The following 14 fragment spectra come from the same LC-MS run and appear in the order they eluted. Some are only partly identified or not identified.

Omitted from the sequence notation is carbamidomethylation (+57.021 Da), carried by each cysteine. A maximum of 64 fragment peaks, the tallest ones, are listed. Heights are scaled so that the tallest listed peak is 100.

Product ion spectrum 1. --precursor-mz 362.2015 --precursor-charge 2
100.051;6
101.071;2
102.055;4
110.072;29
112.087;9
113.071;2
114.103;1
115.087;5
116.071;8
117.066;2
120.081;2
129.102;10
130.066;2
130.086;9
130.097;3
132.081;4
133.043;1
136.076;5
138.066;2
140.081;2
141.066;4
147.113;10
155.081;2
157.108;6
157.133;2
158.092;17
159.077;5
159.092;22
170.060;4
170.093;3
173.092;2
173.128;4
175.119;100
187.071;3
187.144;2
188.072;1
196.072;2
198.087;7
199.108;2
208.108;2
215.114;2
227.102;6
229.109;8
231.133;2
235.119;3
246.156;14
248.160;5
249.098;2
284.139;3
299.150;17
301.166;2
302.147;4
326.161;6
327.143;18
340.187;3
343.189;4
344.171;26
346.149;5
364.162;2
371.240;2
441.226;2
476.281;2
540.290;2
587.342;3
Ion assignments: none
Likeliest peptide: not identified

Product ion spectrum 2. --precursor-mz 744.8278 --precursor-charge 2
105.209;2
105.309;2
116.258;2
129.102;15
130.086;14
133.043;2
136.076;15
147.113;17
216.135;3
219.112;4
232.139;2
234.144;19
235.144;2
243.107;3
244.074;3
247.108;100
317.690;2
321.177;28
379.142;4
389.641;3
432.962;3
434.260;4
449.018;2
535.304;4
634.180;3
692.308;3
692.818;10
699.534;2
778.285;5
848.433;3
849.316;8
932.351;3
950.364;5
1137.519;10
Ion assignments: 321.177 y3+ | 234.144 y2+ | 147.113 y1+ | 129.102 y1-H2O+ | 130.086 y1-NH3+ | 434.260 y4+ | 216.135 y2-H2O+
Likeliest peptide: M(+15.99)TSGTNSSESGLSSK
Chance of being right: 80%
Other possibilities: -

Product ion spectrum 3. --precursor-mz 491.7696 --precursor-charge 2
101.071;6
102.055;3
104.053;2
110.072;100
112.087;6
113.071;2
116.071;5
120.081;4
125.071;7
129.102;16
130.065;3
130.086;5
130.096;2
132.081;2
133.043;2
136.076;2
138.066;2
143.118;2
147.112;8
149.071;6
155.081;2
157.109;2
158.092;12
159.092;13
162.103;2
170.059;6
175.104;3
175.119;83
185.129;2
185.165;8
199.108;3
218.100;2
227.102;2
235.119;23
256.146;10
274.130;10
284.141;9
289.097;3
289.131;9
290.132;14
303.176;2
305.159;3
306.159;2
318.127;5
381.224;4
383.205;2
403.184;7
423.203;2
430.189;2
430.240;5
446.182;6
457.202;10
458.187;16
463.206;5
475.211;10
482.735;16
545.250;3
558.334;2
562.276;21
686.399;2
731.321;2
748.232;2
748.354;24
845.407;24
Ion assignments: none
Likeliest peptide: no reliable match

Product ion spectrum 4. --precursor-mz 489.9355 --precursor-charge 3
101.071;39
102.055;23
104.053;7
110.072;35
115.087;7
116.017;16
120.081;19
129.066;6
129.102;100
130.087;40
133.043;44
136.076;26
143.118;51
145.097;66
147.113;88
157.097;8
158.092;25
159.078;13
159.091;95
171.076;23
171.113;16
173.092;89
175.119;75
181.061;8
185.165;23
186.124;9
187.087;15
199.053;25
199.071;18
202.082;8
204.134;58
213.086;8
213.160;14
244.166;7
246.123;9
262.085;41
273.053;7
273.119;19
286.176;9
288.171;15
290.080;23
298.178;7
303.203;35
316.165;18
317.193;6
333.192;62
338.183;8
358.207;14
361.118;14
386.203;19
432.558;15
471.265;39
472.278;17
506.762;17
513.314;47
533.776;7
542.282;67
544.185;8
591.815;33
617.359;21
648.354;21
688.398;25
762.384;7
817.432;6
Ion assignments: none
Likeliest peptide: no confident match

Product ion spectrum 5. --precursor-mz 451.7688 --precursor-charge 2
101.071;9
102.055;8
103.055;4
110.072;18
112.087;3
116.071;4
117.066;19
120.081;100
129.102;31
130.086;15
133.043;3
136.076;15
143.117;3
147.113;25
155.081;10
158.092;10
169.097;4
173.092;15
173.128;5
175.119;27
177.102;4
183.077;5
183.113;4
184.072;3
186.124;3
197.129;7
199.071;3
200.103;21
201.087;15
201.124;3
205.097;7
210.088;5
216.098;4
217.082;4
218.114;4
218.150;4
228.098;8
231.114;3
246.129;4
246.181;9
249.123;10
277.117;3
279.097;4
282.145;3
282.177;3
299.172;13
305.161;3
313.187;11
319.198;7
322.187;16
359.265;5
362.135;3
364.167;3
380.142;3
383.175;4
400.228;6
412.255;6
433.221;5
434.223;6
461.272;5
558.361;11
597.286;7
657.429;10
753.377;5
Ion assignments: none
Likeliest peptide: unknown

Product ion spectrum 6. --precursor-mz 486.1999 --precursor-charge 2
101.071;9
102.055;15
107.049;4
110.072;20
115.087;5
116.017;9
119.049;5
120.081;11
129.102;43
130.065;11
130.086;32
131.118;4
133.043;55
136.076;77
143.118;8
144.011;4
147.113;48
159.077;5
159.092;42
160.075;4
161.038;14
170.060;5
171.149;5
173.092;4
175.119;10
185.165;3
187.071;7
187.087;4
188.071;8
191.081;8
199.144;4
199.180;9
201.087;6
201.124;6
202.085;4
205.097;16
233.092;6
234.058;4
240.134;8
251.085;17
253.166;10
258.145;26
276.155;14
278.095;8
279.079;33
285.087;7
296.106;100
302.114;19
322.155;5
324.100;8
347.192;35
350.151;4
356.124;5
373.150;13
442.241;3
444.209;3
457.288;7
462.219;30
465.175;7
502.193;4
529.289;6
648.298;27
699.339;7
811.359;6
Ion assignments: none
Likeliest peptide: no peptide assigned

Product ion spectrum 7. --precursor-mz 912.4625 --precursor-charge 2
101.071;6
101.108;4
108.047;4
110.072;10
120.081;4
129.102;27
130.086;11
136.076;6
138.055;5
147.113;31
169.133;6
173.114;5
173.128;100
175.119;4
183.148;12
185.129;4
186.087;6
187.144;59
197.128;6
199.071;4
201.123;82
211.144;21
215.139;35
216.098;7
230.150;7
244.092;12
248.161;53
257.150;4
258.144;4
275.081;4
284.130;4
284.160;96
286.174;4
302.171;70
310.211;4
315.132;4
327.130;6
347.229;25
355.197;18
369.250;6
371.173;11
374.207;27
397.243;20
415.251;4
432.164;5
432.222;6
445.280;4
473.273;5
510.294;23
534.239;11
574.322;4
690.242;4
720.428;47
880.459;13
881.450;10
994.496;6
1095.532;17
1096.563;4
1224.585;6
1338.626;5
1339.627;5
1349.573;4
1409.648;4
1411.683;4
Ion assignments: none
Likeliest peptide: no confident match

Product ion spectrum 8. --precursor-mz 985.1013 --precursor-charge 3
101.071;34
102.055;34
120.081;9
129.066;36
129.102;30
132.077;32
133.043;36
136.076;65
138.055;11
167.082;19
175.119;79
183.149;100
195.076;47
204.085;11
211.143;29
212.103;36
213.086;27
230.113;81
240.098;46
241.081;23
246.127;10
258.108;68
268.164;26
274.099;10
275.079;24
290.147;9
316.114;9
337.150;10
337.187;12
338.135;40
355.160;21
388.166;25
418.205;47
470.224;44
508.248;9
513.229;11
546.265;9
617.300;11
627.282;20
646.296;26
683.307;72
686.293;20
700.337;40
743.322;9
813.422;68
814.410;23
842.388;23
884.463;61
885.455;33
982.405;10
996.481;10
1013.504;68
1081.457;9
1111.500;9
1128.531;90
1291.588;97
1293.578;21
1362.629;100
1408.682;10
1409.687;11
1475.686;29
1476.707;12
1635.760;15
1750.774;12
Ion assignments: none
Likeliest peptide: no peptide assigned

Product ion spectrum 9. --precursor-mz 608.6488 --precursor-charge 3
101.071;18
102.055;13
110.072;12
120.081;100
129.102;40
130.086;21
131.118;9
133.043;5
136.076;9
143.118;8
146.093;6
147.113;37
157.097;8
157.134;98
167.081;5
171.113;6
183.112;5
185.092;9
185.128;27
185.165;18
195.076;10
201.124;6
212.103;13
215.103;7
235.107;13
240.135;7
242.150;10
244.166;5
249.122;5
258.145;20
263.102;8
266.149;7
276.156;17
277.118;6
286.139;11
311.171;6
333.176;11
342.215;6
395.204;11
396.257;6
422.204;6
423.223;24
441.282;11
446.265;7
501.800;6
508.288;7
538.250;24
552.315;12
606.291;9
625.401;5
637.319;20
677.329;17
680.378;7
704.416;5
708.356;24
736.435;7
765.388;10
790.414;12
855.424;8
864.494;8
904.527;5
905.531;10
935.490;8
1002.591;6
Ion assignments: none
Likeliest peptide: none found
Some peaks fit a peptide that may have been co-isolated: VSHALAEGLGVIACIGEK, 3+, precursor 608.66. Ions: 147.113 y1+ | 276.156 y2+ | 333.176 y3+ | 395.204 b4+ | 508.288 b5+ | 606.291 y5+ | 677.329 y6+ | 765.388 b8+ | 790.414 y7+ | 935.490 b10+

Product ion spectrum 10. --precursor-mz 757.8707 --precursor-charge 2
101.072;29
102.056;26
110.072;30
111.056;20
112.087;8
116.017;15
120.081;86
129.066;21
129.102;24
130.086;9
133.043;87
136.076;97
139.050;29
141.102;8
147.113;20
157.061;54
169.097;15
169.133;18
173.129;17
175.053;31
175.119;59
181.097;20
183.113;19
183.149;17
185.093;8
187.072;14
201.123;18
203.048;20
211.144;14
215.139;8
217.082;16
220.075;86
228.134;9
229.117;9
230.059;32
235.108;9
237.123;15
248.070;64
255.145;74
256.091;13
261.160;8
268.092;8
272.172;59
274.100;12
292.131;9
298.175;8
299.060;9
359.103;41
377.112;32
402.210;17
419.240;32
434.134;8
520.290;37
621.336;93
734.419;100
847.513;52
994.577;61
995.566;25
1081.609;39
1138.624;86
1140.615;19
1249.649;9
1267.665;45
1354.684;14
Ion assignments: none
Likeliest peptide: unidentified

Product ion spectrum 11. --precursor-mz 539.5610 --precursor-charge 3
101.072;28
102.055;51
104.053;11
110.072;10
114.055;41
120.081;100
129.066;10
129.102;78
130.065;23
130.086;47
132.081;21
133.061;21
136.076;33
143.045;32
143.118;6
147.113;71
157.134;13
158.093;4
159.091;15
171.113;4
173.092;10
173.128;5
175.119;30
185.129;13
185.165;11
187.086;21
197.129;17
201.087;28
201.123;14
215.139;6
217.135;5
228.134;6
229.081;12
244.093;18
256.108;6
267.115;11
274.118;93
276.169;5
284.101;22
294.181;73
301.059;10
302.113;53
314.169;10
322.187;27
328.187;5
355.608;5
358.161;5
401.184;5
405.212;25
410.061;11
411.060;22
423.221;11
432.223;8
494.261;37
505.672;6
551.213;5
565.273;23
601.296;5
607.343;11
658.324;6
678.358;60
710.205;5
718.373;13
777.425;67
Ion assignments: none
Likeliest peptide: unassigned

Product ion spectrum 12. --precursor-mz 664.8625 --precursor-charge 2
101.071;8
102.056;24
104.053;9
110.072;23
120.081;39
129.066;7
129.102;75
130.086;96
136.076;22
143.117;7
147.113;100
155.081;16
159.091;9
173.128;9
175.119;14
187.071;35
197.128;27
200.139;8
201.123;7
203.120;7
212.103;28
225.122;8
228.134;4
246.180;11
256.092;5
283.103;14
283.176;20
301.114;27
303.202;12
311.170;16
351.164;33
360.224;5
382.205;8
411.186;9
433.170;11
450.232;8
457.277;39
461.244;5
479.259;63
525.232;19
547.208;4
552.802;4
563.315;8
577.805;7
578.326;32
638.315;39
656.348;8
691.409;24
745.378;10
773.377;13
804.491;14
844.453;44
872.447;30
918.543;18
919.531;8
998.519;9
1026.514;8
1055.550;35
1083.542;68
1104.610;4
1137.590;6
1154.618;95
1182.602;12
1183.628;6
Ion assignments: none
Likeliest peptide: no reliable match

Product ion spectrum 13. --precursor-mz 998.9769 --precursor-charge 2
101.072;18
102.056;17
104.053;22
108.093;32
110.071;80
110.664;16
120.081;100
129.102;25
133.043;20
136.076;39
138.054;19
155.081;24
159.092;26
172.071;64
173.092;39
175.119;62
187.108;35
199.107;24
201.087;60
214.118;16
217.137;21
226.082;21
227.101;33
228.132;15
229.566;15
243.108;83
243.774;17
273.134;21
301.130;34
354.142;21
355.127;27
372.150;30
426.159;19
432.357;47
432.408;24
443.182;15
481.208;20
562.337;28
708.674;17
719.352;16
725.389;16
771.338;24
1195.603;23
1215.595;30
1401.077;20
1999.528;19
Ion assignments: none
Likeliest peptide: unknown

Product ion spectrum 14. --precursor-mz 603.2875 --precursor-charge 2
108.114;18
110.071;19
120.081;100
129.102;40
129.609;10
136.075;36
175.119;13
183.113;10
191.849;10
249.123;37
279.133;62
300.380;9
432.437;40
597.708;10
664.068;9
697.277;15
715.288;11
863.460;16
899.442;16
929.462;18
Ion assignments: none
Likeliest peptide: none found

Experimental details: The sample under study is from Mus musculus. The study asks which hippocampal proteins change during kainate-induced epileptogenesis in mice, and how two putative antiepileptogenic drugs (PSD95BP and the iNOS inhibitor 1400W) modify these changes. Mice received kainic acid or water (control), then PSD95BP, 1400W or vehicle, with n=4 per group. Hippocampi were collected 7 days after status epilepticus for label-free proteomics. The sample: strain: C57BL/6J; material: hippocampus; time: 7 days after status epilepticus induction. Protein cleavage by trypsin. Instrument of acquisition: Q Exactive.